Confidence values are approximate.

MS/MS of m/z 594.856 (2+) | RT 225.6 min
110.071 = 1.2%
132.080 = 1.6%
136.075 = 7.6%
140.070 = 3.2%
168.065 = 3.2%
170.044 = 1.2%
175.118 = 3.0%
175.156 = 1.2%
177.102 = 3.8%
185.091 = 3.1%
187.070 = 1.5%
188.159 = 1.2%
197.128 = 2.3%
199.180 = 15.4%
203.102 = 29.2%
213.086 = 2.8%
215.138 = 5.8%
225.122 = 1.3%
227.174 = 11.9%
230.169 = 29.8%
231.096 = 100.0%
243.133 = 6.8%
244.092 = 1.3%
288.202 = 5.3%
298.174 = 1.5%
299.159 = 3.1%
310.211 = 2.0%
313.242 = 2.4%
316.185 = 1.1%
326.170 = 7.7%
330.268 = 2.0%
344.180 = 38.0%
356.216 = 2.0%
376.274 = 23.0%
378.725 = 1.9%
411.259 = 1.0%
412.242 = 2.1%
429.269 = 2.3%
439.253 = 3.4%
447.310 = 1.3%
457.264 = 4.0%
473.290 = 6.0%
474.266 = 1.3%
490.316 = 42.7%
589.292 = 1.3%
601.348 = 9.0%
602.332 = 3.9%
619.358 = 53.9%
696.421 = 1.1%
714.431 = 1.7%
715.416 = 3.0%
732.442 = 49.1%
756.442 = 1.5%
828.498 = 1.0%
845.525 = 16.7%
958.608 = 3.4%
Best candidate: TELLLENK(+229.16) (confidence 99%)
Theoretical neutral mass: 1187.6964 Da; Bond coverage: 6 of 7; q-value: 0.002
Marked peaks:
  376.274 y(1)
  490.316 y(2)
  619.358 y(3)
  732.442 y(4)
  845.525 y(5)
  958.608 y(6)
  231.096 b(2)
  344.180 b(3)
  457.264 b(4)
  473.290 y(2)-NH3
  601.348 y(3)-H2O
  602.332 y(3)-NH3
  714.431 y(4)-H2O
  715.416 y(4)-NH3
  828.498 y(5)-NH3
  213.086 b(2)-H2O
  326.170 b(3)-H2O
  439.253 b(4)-H2O
  203.102 a(2)
  316.185 a(3)
  429.269 a(4)
  199.180 internal-LL-CO
  215.138 internal-EL-CO
  225.122 internal-EL-H2O
  227.174 internal-LL
  243.133 internal-EL
  244.092 internal-EN
  356.216 internal-ELL
  230.169 tag ion

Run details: Organism of origin: Chlamydomonas reinhardtii. The protein sample was treated with trypsin for digestion. Spectra were acquired by HCD fragmentation.